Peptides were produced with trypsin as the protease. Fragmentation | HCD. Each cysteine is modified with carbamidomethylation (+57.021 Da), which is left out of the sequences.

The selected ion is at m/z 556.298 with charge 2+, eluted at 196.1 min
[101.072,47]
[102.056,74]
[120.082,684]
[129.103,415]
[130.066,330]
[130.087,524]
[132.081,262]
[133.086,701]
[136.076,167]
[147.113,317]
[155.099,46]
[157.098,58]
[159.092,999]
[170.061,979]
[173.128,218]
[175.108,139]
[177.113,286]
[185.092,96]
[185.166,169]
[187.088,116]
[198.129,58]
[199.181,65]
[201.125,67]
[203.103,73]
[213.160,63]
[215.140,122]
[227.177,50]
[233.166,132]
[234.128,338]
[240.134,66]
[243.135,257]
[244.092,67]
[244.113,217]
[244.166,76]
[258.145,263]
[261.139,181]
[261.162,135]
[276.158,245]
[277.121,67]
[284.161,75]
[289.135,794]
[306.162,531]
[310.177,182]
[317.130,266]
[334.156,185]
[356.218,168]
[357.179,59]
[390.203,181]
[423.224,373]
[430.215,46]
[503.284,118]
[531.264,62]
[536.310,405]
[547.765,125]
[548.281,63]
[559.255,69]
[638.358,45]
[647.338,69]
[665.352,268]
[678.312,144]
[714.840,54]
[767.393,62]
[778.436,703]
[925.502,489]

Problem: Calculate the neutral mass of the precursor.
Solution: 1110.581 Da, the result of (m/z minus 1.00728) times 2.

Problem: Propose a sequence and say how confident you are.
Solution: WFLELFEK [99%]

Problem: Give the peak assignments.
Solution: 147.113 [y1]; 276.158 [y2]; 423.224 [y3]; 536.310 [y4]; 665.352 [y5]; 778.436 [y6]; 925.502 [y7]; 334.156 [b2]; 129.103 [y1-H2O]; 130.087 [y1-NH3]; 258.145 [y2-H2O]; 647.338 [y5-H2O]; 306.162 [a2]; 215.140 [LE-CO internal]; 233.166 [FL-CO internal]; 243.135 [LE internal]; 261.162 [FL internal]; 277.121 [FE internal]; 356.218 [LEL internal]; 390.203 [FLE internal]; 102.056 [imm. E]; 120.082 [imm. F]; 159.092 [imm. W]

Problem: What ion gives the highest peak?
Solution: The ion imm. W accounts for m/z 159.092: the immonium ion of tryptophan.

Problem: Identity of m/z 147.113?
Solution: It is y1 at m/z 147.113: the last residue (K), charge 1+.

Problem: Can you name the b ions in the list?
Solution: b2.